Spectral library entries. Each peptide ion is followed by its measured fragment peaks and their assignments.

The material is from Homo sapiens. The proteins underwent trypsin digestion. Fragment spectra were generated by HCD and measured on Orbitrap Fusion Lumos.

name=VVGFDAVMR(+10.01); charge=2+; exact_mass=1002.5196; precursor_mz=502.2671
# Peak m/z	RelativeIntensity	ion
120.080	65	imm(F)
127.086	20
136.075	31
155.081	23
169.133	20
171.149	431	a2
175.118	24
177.102	20
183.149	18
185.127	64	y1
199.144	110	b2
233.132	78
256.166	31	b3
261.127	31
288.203	34
298.145	17
316.167	18	y2
325.940	15
374.211	33
391.163	21	internal-GFDA
415.237	18	y3
417.247	20
424.195	24
434.249	23
470.779	36
486.275	132	y4
490.231	15
532.275	38
584.348	22
601.303	119	y5
631.342	95
633.880	18
683.410	18
744.427	129
748.370	60	y6
804.395	57
805.392	999	y7
857.507	23
867.495	53
904.460	118	y8
END
Posterior probability: 99%

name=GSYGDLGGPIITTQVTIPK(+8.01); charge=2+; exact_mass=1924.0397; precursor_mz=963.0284
# Peak m/z	RelativeIntensity	ion
136.075	777	imm(Y)
169.097	137
251.102	147	internal-SY
252.180	939	y2
279.098	273
336.119	409	internal-YGD
348.119	244
366.130	186
462.163	204	b5-H2O
466.312	138	y4
480.172	174	b5
513.268	134
548.236	136
565.263	150	a6
575.248	157	b6-H2O
593.258	137	b6
626.354	172
707.299	111	b8
794.481	136	y7
811.415	129
817.074	166
895.536	448	y8
949.575	137
950.544	130
1008.619	372	y9
1032.519	207
1033.024	366
1063.612	228
1090.539	212
1141.062	350
1165.550	152
1176.589	267
1216.099	207
1218.757	604	y11
1224.601	195
1225.106	999
1275.776	454	y12
1278.642	116
1332.798	997	y13
1445.875	196	y14
END
Posterior probability: 99%